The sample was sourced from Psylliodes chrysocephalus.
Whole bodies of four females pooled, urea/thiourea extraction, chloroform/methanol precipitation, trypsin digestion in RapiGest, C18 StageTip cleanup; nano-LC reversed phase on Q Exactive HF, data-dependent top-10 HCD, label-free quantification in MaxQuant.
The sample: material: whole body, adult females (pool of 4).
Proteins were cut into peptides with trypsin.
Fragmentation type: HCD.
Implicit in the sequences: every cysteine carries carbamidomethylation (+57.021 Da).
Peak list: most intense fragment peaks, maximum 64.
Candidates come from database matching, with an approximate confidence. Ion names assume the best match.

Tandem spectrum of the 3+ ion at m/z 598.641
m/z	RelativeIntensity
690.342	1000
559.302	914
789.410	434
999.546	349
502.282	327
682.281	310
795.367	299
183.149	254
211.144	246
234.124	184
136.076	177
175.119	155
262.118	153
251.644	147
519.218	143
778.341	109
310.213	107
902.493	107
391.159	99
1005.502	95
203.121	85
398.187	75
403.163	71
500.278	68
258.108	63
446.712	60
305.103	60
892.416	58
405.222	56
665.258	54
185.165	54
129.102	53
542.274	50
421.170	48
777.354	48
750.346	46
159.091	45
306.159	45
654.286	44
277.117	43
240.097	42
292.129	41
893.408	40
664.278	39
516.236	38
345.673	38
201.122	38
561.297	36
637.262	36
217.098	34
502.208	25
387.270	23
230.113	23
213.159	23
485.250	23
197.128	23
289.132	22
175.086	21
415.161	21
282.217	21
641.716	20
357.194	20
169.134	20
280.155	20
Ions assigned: 175.119 y1; 306.159 y2; 502.282 y4; 251.644 y4²⁺; 559.302 y5; 280.155 y5²⁺; 690.342 y6; 345.673 y6²⁺; 789.410 y7; 902.493 y8; 999.546 y9; 500.278 y9²⁺; 262.118 b2; 391.159 b3; 519.218 b4; 682.281 b5; 795.367 b6; 892.416 b7; 1005.502 b8; 289.132 y2-NH3; 485.250 y4-NH3; 542.274 y5-NH3; 664.278 b5-H2O; 665.258 b5-NH3; 777.354 b6-H2O; 778.341 b6-NH3; 234.124 a2; 654.286 a5; 169.134 int. PV-CO; 183.149 int. LP-CO; 185.165 int. LV-CO; 197.128 int. PV; 211.144 int. LP; 213.159 int. LV; 230.113 int. EQ-CO; 240.097 int. EQ-H2O; 258.108 int. EQ; 277.117 int. FE; 292.129 int. QY; 310.213 int. PLV; 403.163 int. EQY-H2O; 421.170 int. EQY; 136.076 immonium Y
Putative peptide: NFEQYLPLVMGPVMR, 99%
PTMs: none
Formula: C82H128N20O21S2
Calculated monoisotopic mass: 1792.9004 Da
Bonds covered: 12 of 14
Protein: Uncharacterized protein (PSYICH_LOCUS3710, A0A9P0CPN2)
Residues: 597-611
Organism: Psylliodes chrysocephalus
Measured neutral mass: 1792.901 Da